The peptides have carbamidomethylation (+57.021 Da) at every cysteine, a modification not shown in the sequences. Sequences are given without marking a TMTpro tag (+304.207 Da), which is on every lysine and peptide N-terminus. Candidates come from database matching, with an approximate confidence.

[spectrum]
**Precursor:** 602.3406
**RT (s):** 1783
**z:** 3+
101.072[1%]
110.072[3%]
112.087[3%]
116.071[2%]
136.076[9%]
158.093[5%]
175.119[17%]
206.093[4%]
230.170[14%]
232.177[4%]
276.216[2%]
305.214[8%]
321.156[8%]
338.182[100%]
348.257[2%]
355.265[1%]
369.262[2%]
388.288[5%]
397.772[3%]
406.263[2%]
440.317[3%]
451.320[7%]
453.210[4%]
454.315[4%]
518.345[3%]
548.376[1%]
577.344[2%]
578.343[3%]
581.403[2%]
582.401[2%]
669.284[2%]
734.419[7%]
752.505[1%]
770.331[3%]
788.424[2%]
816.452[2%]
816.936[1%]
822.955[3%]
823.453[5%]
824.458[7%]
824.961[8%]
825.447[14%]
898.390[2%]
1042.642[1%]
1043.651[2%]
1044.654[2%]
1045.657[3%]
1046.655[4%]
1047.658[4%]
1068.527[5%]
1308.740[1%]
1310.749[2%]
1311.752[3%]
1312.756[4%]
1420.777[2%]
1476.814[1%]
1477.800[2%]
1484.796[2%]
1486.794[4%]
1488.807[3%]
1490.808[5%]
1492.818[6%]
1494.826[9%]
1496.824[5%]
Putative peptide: KGIQTSEDYR (very strong, 99%)
Chemical formula: C66[13C]14H131N17[15N]4O25
Calculated monoisotopic mass: 1803.9976 Da
Precursor error: +1.3 ppm
Explained intensity: 51%
Observed mass: 1804.000 Da
Termini: one end was not made by the enzyme
Order not shown by the fragments: S6-E7
Peak annotations: 101.07 = immonium Q, 112.09 = immonium R-NH3, 136.08 = immonium Y, 158.09 = y1-NH3, 175.12 = y1, 305.21 = tag ion, 321.16 = y2-NH3, 338.18 = y2, 369.26 = b1++, 397.77 = b2++, 453.21 = y3, 454.32 = b3++, 518.35 = b4++, 669.28 = y5, 734.42 = b8++, 770.33 = y6, 898.39 = y7

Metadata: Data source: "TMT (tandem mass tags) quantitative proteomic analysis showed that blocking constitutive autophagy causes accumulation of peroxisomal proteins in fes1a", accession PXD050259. Sample origin: Arabidopsis thaliana. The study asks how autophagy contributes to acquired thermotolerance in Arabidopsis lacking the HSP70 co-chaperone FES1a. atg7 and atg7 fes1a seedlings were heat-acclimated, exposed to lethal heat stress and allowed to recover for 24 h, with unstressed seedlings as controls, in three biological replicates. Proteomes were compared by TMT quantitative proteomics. The sample: material: seedlings; medium: MS solid medium. The protein sample was treated with trypsin for digestion. Spectra were acquired by HCD fragmentation; the instrument was Q Exactive HF.